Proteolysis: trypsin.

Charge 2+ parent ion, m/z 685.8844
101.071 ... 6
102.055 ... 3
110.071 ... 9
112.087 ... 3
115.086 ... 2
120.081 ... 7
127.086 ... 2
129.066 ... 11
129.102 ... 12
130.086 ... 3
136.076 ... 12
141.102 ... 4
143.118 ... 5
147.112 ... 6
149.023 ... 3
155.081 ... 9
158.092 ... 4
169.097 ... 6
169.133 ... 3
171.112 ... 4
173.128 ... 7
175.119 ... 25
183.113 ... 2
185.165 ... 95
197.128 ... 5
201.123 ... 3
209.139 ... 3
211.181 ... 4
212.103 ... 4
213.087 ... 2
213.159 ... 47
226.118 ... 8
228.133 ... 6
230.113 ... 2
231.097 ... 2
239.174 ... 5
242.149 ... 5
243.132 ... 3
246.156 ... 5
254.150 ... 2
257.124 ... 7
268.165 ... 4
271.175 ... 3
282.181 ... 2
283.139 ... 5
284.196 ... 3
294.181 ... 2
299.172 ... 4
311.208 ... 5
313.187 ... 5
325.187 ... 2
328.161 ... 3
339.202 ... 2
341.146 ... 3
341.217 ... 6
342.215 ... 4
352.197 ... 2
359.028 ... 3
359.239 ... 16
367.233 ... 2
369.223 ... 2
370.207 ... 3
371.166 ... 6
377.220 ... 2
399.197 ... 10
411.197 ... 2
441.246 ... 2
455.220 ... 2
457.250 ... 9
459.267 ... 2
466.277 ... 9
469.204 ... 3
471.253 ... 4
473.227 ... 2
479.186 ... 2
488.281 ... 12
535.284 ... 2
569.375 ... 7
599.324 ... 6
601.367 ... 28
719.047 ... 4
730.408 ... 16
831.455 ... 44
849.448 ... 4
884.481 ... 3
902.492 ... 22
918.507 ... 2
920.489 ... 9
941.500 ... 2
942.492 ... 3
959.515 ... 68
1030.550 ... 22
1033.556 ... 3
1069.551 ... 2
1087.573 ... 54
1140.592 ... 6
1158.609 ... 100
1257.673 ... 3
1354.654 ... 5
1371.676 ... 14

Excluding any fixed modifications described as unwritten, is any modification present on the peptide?
No, none.

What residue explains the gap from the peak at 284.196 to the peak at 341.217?
Gap 57.021: glycine (G), residue mass 57.021.

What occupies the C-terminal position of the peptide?
R, arginine.

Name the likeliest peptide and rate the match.
LVAGAGATEIELAR
Posterior probability: 99%

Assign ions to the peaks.
101.071 -> internal-AG-CO, 102.055 -> imm. E, 112.087 -> imm. R-NH3, 129.066 -> internal-AG, 143.118 -> internal-VA-CO, 158.092 -> y(1)-NH3, 171.112 -> internal-VA, 175.119 -> y(1), 185.165 -> a(2), 212.103 -> internal-GAT-H2O, 213.087 -> internal-TE-H2O, 213.159 -> b(2), 228.133 -> internal-VAG, 230.113 -> internal-GAT, 231.097 -> internal-TE, 243.132 -> internal-EI, 246.156 -> y(2), 257.124 -> internal-AGAG, 284.196 -> b(3), 299.172 -> internal-VAGA, 341.217 -> b(4), 342.215 -> y(3)-NH3, 359.239 -> y(3), 471.253 -> y(4)-NH3, 488.281 -> y(4), 535.284 -> y(11)-H2O^2, 601.367 -> y(5), 730.408 -> y(6), 831.455 -> y(7), 884.481 -> y(8)-H2O, 902.492 -> y(8), 941.500 -> y(9)-H2O, 942.492 -> y(9)-NH3, 959.515 -> y(9), 1030.550 -> y(10), 1087.573 -> y(11), 1140.592 -> y(12)-H2O, 1158.609 -> y(12), 1257.673 -> y(13)

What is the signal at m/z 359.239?
That's y(3) at m/z 359.239, in other words the last 3 residues (LAR), charge 1+.